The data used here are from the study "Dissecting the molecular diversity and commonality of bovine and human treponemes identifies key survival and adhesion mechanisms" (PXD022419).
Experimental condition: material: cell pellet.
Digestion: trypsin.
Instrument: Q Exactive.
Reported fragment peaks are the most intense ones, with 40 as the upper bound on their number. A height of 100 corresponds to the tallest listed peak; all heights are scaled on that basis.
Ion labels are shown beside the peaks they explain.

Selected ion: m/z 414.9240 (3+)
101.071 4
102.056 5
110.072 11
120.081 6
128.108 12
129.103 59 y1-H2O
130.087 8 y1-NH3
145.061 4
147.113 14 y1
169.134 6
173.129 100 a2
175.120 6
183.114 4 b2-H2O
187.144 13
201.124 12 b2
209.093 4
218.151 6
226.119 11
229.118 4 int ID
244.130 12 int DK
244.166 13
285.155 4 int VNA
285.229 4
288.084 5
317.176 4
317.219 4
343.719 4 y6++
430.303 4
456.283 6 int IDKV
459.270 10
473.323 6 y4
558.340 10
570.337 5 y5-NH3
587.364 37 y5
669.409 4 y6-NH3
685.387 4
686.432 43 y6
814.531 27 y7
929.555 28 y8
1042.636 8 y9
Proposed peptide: SIIDKVNAVRK
Confidence in the match: very strong, 99%
PTMs: none | Molecular formula: C54H99N17O16 | Intensity explained: 73% | Cleavages seen: 7 of 10 | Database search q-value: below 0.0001 | Measured neutral mass: 1241.750 Da